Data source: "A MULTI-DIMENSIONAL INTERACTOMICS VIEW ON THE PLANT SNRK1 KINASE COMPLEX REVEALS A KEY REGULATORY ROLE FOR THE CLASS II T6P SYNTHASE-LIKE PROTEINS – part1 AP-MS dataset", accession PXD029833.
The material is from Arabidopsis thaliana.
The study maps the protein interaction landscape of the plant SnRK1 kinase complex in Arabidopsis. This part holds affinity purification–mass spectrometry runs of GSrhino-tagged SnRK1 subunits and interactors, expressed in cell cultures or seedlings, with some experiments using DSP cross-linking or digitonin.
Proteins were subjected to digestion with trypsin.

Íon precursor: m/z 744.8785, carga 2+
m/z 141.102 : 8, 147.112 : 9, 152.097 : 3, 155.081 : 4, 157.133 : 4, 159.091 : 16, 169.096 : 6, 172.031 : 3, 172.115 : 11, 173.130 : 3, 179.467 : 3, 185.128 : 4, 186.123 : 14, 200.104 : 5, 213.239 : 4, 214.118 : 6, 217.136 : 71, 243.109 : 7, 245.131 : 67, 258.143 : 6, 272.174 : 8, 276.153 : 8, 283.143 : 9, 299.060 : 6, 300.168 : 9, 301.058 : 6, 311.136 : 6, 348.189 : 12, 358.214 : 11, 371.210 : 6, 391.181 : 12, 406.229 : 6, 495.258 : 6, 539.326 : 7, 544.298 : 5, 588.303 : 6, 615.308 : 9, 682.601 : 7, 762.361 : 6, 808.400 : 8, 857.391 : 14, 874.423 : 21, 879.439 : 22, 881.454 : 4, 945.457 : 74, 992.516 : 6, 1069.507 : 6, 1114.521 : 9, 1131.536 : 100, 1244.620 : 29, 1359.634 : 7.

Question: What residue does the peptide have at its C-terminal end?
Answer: K, that is, lysine.

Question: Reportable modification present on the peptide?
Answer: No, none to report.

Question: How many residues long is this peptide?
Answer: Residue count: 12.

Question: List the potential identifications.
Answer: MLIWAQNQLDEK (prob. 99%)

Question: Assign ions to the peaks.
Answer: 1131.536 = y9, 945.457 = y8, 217.136 = a2, 245.131 = b2, 1244.620 = y10, 874.423 = y7, 159.091 = imm W, 857.391 = y7-NH3, 391.181 = y3, 358.214 = b3, 1114.521 = y9-NH3, 300.168 = int IW, 147.112 = y1, 276.153 = y2, 272.174 = int IW-CO, 243.109 = int QN, 258.143 = y2-H2O, 544.298 = b4
Another precursor seems to contribute: AIYFIASDSITSAK [z=2] - 185.128 = b2, 348.189 = b3, 406.229 = y4, 495.258 = b4, 808.400 = y8, 879.439 = y9, 992.516 = y10